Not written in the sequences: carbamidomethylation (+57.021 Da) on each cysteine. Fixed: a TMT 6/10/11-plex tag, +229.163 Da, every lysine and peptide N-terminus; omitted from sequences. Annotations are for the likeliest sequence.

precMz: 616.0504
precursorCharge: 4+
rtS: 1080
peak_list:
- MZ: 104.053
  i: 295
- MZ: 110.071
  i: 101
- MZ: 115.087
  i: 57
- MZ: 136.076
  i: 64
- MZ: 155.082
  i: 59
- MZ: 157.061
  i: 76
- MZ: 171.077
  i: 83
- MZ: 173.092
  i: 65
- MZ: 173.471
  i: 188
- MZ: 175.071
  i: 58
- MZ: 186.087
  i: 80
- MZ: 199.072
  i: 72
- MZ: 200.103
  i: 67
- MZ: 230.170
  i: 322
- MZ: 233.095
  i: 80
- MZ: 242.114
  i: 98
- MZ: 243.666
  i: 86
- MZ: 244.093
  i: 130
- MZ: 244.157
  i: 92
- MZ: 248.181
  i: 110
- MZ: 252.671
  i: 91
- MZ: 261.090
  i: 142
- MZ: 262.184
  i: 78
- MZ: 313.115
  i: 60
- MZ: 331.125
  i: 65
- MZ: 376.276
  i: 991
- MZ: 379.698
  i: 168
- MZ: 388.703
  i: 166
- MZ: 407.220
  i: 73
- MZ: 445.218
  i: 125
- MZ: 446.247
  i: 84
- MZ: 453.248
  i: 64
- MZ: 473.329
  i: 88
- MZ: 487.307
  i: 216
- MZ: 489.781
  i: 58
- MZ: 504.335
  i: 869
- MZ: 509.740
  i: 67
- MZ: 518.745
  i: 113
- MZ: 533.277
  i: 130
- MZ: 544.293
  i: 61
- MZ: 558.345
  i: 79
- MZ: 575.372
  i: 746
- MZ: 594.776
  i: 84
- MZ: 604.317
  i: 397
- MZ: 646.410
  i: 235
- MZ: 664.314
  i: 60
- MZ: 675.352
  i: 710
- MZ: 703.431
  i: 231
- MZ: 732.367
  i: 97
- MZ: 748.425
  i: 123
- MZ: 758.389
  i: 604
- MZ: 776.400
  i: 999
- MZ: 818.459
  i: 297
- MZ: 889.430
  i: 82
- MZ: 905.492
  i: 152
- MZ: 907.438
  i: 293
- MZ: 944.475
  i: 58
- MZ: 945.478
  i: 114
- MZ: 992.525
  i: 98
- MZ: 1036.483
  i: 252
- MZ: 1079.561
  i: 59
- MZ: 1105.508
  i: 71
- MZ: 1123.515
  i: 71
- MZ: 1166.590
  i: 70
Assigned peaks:
- 376.28: y1
- 504.34: y2
- 252.67: y2 2+
- 575.37: y3
- 646.41: y4
- 703.43: y5
- 818.46: y6
- 905.49: y7
- 453.25: y7 2+
- 992.53: y8
- 1079.56: y9
- 1166.59: y10
- 446.25: b2
- 533.28: b3
- 604.32: b4
- 675.35: b5
- 776.40: b6
- 907.44: b7
- 1036.48: b8
- 1123.52: b9
- 487.31: y2-NH3
- 244.16: y2-NH3 2+
- 558.35: y3-NH3
- 758.39: b6-H2O
- 889.43: b7-H2O
- 1105.51: b9-H2O
- 155.08: internal-AT-H2O
- 157.06: internal-SS-H2O
- 173.09: internal-AT
- 175.07: internal-SS
- 200.10: internal-AQ
- 233.10: internal-TM
- 244.09: internal-N[Deamidated]GA
- 261.09: internal-ME
- 331.13: internal-SN[Deamidated]GA
- 104.05: imm(M)
- 230.17: tag ion
Putative peptide: TDSAATMESTASSSSN[Deamidated]GAAQK
How sure: confident
Formula: C92[13C]8H167N25[15N]2O42S
Calculated monoisotopic mass: 2460.1692 Da
Precursor error: +1.3 ppm
Backbone bonds with an ion: 18 of 20
Protein: Deoxyuridine 5'-triphosphate nucleotidohydrolase (CTHT_0061030, G0SF72)
Protein positions: 27-47
Taxon: Chaetomium thermophilum

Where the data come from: In terms of species, the sample is from Thermochaetoides thermophila. Recorded for this sample: strain: CGMCC 3.17990; material: mycelium; medium: CCM medium; time: 3 days growth; temperature: 30, 50 and 55 °C mixed in one TMT set; fraction: 1. The protease here was trypsin. Which instrument and fragmentation? Q Exactive Plus and HCD.